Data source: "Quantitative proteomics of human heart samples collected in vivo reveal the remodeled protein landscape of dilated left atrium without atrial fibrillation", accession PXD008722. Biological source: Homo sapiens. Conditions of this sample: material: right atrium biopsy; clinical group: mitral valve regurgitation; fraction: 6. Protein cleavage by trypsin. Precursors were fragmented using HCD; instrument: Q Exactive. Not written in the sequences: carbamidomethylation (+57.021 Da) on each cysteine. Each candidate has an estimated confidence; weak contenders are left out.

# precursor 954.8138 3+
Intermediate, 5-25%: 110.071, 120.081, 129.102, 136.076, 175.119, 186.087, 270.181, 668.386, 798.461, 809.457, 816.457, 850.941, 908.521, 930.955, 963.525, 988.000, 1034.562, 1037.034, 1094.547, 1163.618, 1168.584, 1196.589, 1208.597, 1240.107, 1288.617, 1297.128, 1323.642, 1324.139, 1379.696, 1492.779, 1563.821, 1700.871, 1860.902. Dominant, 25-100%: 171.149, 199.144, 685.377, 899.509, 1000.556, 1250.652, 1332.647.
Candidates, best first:
  VVANSGFDVLCHALESYTTLPYHLR - firm
Calculated mass: 2861.4170 Da
Species: Homo sapiens
Precursor neutral mass: 2861.420 Da
Fragment annotation: 175.119 [y1] | 685.377 [y5] | 798.461 [y6] | 899.509 [y7] | 1000.556 [y8] | 1163.618 [y9] | 1250.652 [y10] | 1379.696 [y11] | 1492.779 [y12] | 1563.821 [y13] | 1700.871 [y14] | 850.941 [y14 2+] | 1860.902 [y15] | 930.955 [y15 2+] | 1037.034 [y17 2+] | 1094.547 [y18 2+] | 1196.589 [y20 2+] | 1240.107 [y21 2+] | 1297.128 [y22 2+] | 1332.647 [y23 2+] | 199.144 [b2] | 270.181 [b3] | 1288.617 [y22-NH3 2+] | 1323.642 [y23-H2O 2+] | 1324.139 [y23-NH3 2+] | 171.149 [a2] | 186.087 [internal AN] | 110.071 [imm(H)] | 120.081 [imm(F)] | 136.076 [imm(Y)]